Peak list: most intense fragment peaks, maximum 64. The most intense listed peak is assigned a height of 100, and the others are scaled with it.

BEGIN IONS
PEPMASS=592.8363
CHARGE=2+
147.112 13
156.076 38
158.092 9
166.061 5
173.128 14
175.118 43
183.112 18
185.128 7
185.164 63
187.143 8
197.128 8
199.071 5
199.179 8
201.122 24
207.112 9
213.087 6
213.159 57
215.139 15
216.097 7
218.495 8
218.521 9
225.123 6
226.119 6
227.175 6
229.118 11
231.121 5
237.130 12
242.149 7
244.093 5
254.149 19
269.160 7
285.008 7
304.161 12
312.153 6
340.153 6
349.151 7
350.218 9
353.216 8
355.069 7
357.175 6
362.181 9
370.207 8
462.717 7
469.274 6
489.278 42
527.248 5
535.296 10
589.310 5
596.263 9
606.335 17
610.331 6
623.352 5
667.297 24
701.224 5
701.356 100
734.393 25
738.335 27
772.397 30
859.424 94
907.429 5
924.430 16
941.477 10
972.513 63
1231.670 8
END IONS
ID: LVISAPDSQVR
Estimated probability: 0.99
Modified residues: none
Monoisotopic mass: 1183.6561 Da
Precursor error: +1.7 ppm
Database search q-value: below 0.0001
Protein: Mediator of RNA polymerase II transcription subunit 13 (MED13, Q9UHV7)
Precursor neutral mass: 1183.658 Da
What each peak is: y1-NH3 158.09; internal-IS-CO 173.13; y1 175.12; internal-IS-H2O 183.11; a2 185.16; internal-IS 201.12; internal-PD 213.09; b2 213.16; internal-SQ 216.10; y4 489.28; internal-PDSQV 527.25; y6 701.36; y7 772.40; y8 859.42; y9 972.51

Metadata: The sample was taken from Homo sapiens. The study tests a T2A self-cleaving peptide and a non-cleavable mutant as matched controls for TurboID proximity labeling, so that the protein of interest is present in both experimental and control setups. It is applied to find interactors of the glucocorticoid receptor and the SARS-CoV-2 nucleocapsid and NSP7 proteins in doxycycline-inducible human cells. enzyme=trypsin. For these measurements the instrument was Q Exactive HF. Processing: isotope clusters collapsed and converted to charge 1; other peaks left as measured.